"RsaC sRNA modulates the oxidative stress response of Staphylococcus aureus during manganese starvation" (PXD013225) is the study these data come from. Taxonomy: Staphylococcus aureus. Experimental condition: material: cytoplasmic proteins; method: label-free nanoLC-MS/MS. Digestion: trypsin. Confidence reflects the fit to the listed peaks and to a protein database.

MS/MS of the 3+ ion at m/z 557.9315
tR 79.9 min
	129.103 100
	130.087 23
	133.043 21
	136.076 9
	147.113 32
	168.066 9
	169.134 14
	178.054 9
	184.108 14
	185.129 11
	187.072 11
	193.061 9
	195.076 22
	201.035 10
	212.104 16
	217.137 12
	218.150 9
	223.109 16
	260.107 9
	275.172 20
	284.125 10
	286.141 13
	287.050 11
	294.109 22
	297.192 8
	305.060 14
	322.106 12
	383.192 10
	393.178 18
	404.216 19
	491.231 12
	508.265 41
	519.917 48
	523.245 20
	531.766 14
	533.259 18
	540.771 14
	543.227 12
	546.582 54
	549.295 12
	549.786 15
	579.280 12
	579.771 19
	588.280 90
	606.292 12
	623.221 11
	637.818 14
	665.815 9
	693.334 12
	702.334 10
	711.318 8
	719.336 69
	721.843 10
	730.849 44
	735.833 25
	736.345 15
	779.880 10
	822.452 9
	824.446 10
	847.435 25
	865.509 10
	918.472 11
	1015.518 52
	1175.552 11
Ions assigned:
mz,ion
129.103,y1-H2O
130.087,y1-NH3
133.043,immonium C(cam)
147.113,y1
184.108,a2
187.072,int. GE
195.076,b2-NH3
212.104,b2
218.150,y2
260.107,int. VC[Carbamidomethyl]
275.172,y3
284.125,int. PGE
286.141,int. GEV
297.192,int. PAK
383.192,int. PGEV
404.216,y4
508.265,y9²⁺
519.917,y14³⁺
533.259,y5
543.227,int. PGEVC[Carbamidomethyl]
579.280,y10-H2O²⁺
579.771,y10-NH3²⁺
588.280,y10²⁺
637.818,y11²⁺
693.334,y12-H2O²⁺
702.334,y12²⁺
719.336,y6
721.843,y13-H2O²⁺
730.849,y13²⁺
847.435,y7
918.472,y8
1015.518,y9
1175.552,y10
Hits:
1. NPGEVC[Carbamidomethyl]PAKWEEGAK: 0.99
PTMs: carbamidomethylation on C6
Elemental formula: C72H110N20O24S
Theoretical neutral mass: 1670.7723 Da
Share of listed intensity explained: 66%
Cleavages seen: 14 of 14
Species: Staphylococcus aureus
Observed mass: 1670.773 Da
Order not shown by the fragments: none